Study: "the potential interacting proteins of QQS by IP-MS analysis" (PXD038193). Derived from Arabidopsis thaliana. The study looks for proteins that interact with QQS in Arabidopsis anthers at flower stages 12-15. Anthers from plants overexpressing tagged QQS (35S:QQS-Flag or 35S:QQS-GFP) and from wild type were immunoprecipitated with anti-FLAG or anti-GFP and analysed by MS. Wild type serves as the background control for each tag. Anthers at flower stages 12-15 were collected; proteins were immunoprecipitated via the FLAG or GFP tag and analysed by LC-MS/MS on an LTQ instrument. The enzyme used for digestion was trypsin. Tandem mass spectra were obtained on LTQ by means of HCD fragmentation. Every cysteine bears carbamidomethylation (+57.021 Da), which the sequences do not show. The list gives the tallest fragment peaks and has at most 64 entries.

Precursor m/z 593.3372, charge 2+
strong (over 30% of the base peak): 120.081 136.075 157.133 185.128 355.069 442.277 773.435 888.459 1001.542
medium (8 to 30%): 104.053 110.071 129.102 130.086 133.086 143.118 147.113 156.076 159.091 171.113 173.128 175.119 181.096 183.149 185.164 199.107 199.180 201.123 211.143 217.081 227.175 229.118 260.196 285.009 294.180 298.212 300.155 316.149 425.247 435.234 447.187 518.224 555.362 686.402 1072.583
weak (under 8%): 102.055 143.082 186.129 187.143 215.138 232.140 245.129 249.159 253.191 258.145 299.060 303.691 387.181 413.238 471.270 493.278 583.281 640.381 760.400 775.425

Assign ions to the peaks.
442.277 (y4) | 185.128 (b2) | 888.459 (y8) | 157.133 (a2) | 773.435 (y7) | 1001.542 (y9) | 555.362 (y5) | 143.118 (int(IG-CO)) | 175.119 (y1) | 686.402 (y6) | 183.149 (int(IP-CO)) | 171.113 (int(IG)) | 1072.583 (y10) | 201.123 (int(ID-CO)) | 229.118 (int(ID)) | 211.143 (int(IP)) | 447.187 (int(IDSM)) | 104.053 (imm. M) | 298.212 (b3) | 316.149 (int(IDS)) | 300.155 (int(AID)) | 425.247 (y4-NH3) | 232.140 (y2) | 186.129 (b2 isotope) | 413.238 (b4)

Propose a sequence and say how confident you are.
IAIDSMIPIGR
Estimated confidence: 99%
Runners-up: none close

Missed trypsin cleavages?
None.